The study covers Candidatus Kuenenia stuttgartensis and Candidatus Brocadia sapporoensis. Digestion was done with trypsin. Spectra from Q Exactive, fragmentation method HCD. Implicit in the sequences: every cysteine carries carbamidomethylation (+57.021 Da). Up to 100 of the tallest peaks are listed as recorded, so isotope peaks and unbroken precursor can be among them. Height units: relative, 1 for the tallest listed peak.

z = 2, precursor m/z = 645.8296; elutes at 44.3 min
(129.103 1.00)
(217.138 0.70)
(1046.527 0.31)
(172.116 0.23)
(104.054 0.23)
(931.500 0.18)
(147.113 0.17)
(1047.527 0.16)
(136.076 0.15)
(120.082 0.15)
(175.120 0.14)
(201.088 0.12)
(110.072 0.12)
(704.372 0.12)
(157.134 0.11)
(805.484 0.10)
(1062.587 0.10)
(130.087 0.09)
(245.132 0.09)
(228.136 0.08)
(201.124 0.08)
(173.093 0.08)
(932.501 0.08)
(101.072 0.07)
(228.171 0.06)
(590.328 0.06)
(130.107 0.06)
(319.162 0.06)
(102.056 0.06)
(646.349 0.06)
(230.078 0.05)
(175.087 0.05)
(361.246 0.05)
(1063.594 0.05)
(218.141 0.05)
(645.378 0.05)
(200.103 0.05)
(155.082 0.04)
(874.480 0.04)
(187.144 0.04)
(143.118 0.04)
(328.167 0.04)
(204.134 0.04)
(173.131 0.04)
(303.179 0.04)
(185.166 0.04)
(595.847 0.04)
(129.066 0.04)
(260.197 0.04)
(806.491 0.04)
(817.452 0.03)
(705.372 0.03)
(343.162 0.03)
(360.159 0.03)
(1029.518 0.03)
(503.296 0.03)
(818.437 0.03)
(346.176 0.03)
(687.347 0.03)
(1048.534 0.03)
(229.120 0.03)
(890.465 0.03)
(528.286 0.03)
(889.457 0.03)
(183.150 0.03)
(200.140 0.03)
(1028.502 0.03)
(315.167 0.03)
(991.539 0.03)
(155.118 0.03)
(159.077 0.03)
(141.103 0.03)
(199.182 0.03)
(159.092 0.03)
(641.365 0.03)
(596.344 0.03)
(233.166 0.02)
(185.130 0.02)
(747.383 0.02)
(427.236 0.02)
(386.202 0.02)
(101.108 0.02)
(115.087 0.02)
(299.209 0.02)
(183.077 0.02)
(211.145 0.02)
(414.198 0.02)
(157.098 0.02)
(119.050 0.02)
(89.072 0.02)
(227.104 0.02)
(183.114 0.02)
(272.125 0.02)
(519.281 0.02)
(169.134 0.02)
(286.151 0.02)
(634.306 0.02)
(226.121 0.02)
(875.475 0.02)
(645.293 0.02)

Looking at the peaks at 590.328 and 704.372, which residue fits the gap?
The gap is 114.044, which matches asparagine (N), residue mass 114.043.

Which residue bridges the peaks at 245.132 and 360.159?
gap=115.027; residue=aspartate (D); residue mass=115.027

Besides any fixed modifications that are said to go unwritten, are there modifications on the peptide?
The answer is no.

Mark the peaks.
175.120 y1+ | 303.179 y2+ | 503.296 y4+ | 590.328 y5+ | 704.372 y6+ | 817.452 y7+ | 874.480 y8+ | 931.500 y9+ | 1046.527 y10+ | 245.132 b2+ | 360.159 b3+ | 286.151 y2-NH3+ | 687.347 y6-NH3+ | 217.138 a2+ | 228.136 int(GGL) | 230.078 int(DGG) | 315.167 int(LNS) | 343.162 int(IDGG) | 101.072 immonium Q | 104.054 immonium M | 218.141 a2+ iso1 | 705.372 y6+ iso1 | 932.501 y9+ iso1 | 1047.527 y10+ iso1 | 1048.534 y10+ iso2

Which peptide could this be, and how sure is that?
MIDGGLNSSIQR 0.99

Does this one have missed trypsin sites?
None were missed.